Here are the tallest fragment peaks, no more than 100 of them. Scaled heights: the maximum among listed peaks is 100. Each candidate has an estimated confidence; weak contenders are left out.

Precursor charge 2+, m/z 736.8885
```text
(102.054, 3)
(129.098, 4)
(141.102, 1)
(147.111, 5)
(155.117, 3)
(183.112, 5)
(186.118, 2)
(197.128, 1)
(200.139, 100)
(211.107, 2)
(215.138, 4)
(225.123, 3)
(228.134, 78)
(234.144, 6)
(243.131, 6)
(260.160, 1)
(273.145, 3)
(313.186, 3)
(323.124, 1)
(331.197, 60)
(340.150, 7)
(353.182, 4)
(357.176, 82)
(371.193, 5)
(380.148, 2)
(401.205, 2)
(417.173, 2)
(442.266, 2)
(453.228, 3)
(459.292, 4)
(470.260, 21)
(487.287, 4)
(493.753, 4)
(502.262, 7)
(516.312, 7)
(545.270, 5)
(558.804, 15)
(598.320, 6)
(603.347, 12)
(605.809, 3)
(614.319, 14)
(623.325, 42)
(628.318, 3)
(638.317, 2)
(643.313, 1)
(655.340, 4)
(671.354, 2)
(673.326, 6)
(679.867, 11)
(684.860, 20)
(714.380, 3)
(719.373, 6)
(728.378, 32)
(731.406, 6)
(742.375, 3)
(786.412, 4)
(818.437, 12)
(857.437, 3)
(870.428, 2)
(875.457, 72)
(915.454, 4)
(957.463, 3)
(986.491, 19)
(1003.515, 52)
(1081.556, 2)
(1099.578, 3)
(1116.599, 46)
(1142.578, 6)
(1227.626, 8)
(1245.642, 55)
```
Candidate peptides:
- NIELQGSQSGKPSK [0.99]
Precursor mass error: -0.4 ppm
Matched intensity: 89%
Bond coverage: 13 of 13
Neutral mass: 1471.762 Da
Interpreted peaks:
m/z 147.11: y1
m/z 234.14: y2
m/z 331.20: y3
m/z 459.29: y4
m/z 516.31: y5
m/z 603.35: y6
m/z 731.41: y7
m/z 818.44: y8
m/z 875.46: y9
m/z 1003.52: y10
m/z 502.26: y10(2+)
m/z 1116.60: y11
m/z 558.80: y11(2+)
m/z 1245.64: y12
m/z 623.33: y12(2+)
m/z 679.87: y13(2+)
m/z 228.13: b2
m/z 357.18: b3
m/z 470.26: b4
m/z 598.32: b5
m/z 655.34: b6
m/z 742.38: b7
m/z 870.43: b8
m/z 957.46: b9
m/z 1142.58: b11
m/z 313.19: y3-H2O
m/z 442.27: y4-NH3
m/z 714.38: y7-NH3
m/z 401.21: y8-NH3(2+)
m/z 986.49: y10-NH3
m/z 493.75: y10-NH3(2+)
m/z 1099.58: y11-NH3
m/z 1227.63: y12-H2O
m/z 614.32: y12-H2O(2+)
m/z 671.35: y13-NH3(2+)
m/z 211.11: b2-NH3
m/z 340.15: b3-NH3
m/z 638.32: b6-NH3
m/z 200.14: a2
m/z 728.38: prec-NH3(2+)
m/z 353.18: internal ELQ-H2O
m/z 371.19: internal ELQ
m/z 102.05: E immonium

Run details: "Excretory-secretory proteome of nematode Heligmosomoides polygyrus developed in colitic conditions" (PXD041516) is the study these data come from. Species sampled: Heligmosomoides polygyrus bakeri. The sample: material: excretory-secretory products; time: L4 stage (6 days post infection). The peptides result from digestion with trypsin. The instrument was LTQ Orbitrap Elite.